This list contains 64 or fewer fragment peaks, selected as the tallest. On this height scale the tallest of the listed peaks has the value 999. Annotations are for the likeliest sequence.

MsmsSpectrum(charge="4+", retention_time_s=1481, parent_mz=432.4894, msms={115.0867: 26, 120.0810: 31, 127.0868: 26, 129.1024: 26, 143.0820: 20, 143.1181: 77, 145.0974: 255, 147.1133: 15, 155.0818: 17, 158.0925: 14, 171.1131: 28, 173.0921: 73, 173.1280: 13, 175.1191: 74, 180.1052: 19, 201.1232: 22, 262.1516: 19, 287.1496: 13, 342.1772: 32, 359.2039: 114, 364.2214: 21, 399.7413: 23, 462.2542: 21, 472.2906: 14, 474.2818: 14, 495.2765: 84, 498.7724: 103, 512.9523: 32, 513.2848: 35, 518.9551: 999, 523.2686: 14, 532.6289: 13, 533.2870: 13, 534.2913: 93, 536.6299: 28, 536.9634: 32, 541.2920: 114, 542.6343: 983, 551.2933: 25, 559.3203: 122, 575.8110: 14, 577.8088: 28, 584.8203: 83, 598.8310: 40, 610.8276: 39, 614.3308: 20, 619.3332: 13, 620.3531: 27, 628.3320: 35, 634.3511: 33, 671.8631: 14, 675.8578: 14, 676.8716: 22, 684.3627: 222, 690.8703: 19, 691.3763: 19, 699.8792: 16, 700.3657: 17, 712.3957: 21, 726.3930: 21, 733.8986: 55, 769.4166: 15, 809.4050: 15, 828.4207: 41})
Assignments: 175.1191 = y1 | 262.1516 = y2 | 359.2039 = y3 | 180.1052 = y3++ | 472.2906 = y4 | 559.3203 = y5 | 828.4207 = y8 | 541.2920 = y10++ | 462.2542 = y12+++ | 495.2765 = y13+++ | 518.9551 = y14+++ | 542.6343 = y15+++ | 173.0921 = b2 | 584.8203 = b11++ | 628.3320 = b12++ | 158.0925 = y1-NH3 | 342.1772 = y3-NH3 | 610.8276 = y11-NH3++ | 684.3627 = y12-NH3++ | 733.8986 = y13-NH3++ | 769.4166 = y14-NH3++ | 155.0818 = b2-H2O | 726.3930 = b7-NH3 | 575.8110 = b11-H2O++ | 145.0974 = a2 | 115.0867 = int(AA-CO) | 143.0820 = int(AA) | 143.1181 = int(AV-CO) | 171.1131 = int(AV) | 173.1280 = int(SL-CO) | 201.1232 = int(SL) | 474.2818 = int(AVFR) | 120.0810 = imm(F)
Putative peptide: TAAVFRPRPGDSLPSR
Reliability: 99%
Molecular formula: C75H123N25O22; Bonds covered: 11 of 15; Measured neutral mass: 1725.928 Da

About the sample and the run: Conditions of this sample: run type: standard. The fragmentation method was HCD. Material: synthetic peptides.